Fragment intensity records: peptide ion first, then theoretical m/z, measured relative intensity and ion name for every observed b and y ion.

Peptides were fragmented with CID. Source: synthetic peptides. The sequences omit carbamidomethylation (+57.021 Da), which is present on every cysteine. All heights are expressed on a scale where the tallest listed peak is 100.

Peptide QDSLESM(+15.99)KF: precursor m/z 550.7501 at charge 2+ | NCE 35
(166.086, 8) "y1"
(244.093, 10) "b2"
(264.628, 2) "y4 2+"
(294.181, 12) "y2"
(329.149, 2) "y5 2+"
(331.125, 2) "b3"
(385.691, 12) "y6 2+"
(429.207, 5) "y7 2+"
(441.217, 11) "y3"
(444.209, 5) "b4"
(468.211, 20) "b8 2+"
(486.721, 10) "y8 2+"
(528.249, 100) "y4"
(573.251, 6) "b5"
(657.291, 44) "y5"
(660.284, 2) "b6"
(770.375, 8) "y6"
(807.319, 10) "b7"
(857.407, 16) "y7"
(935.414, 6) "b8"
(972.434, 4) "y8"

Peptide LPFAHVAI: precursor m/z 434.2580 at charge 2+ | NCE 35
(132.102, 4) "y1"
(203.139, 9) "y2"
(211.144, 8) "b2"
(283.658, 1) "b5 2+"
(302.207, 5) "y3"
(329.190, 8) "y6 2+"
(333.192, 16) "b6 2+"
(358.213, 2) "b3"
(368.711, 67) "b7 2+"
(377.716, 100) "y7 2+"
(510.303, 4) "y5"
(566.309, 14) "b5"
(657.372, 23) "y6"
(665.377, 16) "b6"
(736.414, 19) "b7"
(754.425, 15) "y7"

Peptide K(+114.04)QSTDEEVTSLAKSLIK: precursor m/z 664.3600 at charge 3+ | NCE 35
(187.144, 2) "y3 2+"
(260.197, 3) "y2"
(330.226, 6) "y6 2+"
(337.659, 1) "b5 2+"
(371.204, 8) "b2"
(373.281, 2) "y3"
(386.768, 2) "y7 2+"
(430.284, 6) "y8 2+"
(458.236, 9) "b3"
(460.313, 10) "y4"
(466.701, 2) "b7 2+"
(480.808, 9) "y9 2+"
(516.236, 3) "b8 2+"
(530.342, 9) "y10 2+"
(559.283, 1) "b4"
(566.759, 4) "b9 2+"
(588.408, 10) "y5"
(594.864, 2) "y11 2+"
(610.276, 1) "b10 2+"
(659.445, 1) "y6"
(674.310, 3) "b5"
(702.336, 1) "b12 2+"
(716.898, 5) "y13 2+"
(767.422, 13) "y14 2+"
(772.529, 9) "y7"
(803.353, 5) "b6"
(809.900, 4) "b14 2+"
(810.938, 100) "y15 2+"
(859.561, 16) "y8"
(866.442, 15) "b15 2+"
(874.967, 8) "y16 2+"
(922.984, 7) "b16 2+"
(932.396, 13) "b7"
(960.609, 16) "y9"
(1031.464, 5) "b8"
(1059.677, 3) "y10"
(1132.512, 1) "b9"
(1403.665, 2) "b12"

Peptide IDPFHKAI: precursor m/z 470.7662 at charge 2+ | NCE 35
(203.139, 1) "y2"
(229.118, 10) "b2"
(331.234, 2) "y3"
(356.711, 100) "y6 2+"
(405.219, 10) "b7 2+"
(414.224, 13) "y7 2+"
(610.298, 1) "b5"
(615.361, 2) "y5"
(712.414, 25) "y6"
(738.393, 2) "b6"
(809.430, 2) "b7"
(827.441, 2) "y7"

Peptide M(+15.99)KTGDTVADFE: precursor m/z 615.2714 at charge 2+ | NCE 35
(275.121, 1) "b5 2+"
(276.138, 12) "b2"
(295.129, 51) "y2"
(375.179, 3) "b7 2+"
(377.185, 5) "b3"
(410.156, 17) "y3"
(410.697, 3) "b8 2+"
(434.207, 3) "b4"
(468.211, 57) "b9 2+"
(481.193, 33) "y4"
(541.745, 68) "b10 2+"
(549.234, 15) "b5"
(580.261, 13) "y5"
(650.281, 10) "b6"
(681.309, 9) "y6"
(749.350, 68) "b7"
(796.336, 4) "y7"
(820.387, 53) "b8"
(853.357, 9) "y8"
(935.414, 100) "b9"
(954.405, 23) "y9"
(1082.482, 28) "b10"

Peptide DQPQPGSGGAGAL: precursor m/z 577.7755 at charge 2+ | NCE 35
(244.093, 5) "b2"
(445.241, 12) "y6"
(469.204, 49) "b4"
(532.273, 1) "y7"
(686.347, 100) "y9"
(710.310, 13) "b7"
(767.332, 1) "b8"
(895.390, 2) "b10"
(911.458, 1) "y11"
(1023.449, 2) "b12"

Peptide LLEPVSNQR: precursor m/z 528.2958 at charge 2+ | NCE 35
(227.175, 26) "b2"
(302.164, 2) "y5 2+"
(303.178, 2) "y2"
(350.690, 10) "y6 2+"
(356.218, 25) "b3"
(415.212, 18) "y7 2+"
(417.220, 4) "y3"
(471.754, 2) "y8 2+"
(504.252, 13) "y4"
(552.339, 3) "b5"
(603.321, 2) "y5"
(639.371, 1) "b6"
(700.374, 100) "y6"
(829.416, 26) "y7"

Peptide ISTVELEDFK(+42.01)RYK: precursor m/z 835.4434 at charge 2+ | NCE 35
(302.171, 2) "b3"
(310.176, 5) "y2"
(401.239, 2) "b4"
(449.743, 9) "y6 2+"
(466.277, 16) "y3"
(530.282, 10) "b5"
(570.806, 7) "y8 2+"
(602.808, 27) "b10 2+"
(635.327, 15) "y9 2+"
(636.383, 15) "y4"
(643.366, 6) "b6"
(680.859, 10) "b11 2+"
(684.862, 27) "y10 2+"
(735.385, 43) "y11 2+"
(762.391, 2) "b12 2+"
(772.409, 4) "b7"
(778.901, 43) "y12 2+"
(783.451, 100) "y5"
(887.436, 14) "b8"
(898.478, 58) "y6"
(1027.521, 64) "y7"
(1034.504, 1) "b9"
(1140.605, 63) "y8"
(1204.610, 2) "b10"
(1269.647, 46) "y9"
(1360.711, 19) "b11"
(1368.716, 7) "y10"
(1469.763, 4) "y11"
(1523.774, 13) "b12"
(1556.796, 1) "y12"

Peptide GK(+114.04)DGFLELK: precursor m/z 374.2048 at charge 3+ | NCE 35
(147.113, 16) "y1"
(150.587, 4) "b2 2+"
(195.123, 2) "y3 2+"
(208.100, 4) "b3 2+"
(236.611, 10) "b4 2+"
(251.665, 37) "y4 2+"
(260.197, 59) "y2"
(300.167, 31) "b2"
(310.145, 45) "b5 2+"
(325.200, 29) "y5 2+"
(353.710, 12) "y6 2+"
(366.687, 16) "b6 2+"
(389.239, 60) "y3"
(411.224, 88) "y7 2+"
(415.194, 9) "b3"
(431.209, 26) "b7 2+"
(472.215, 14) "b4"
(487.751, 18) "b8 2+"
(502.324, 100) "y4"
(532.293, 14) "y8 2+"
(619.283, 23) "b5"
(649.392, 16) "y5"
(706.413, 3) "y6"
(732.367, 1) "b6"
(821.440, 2) "y7"
(861.410, 1) "b7"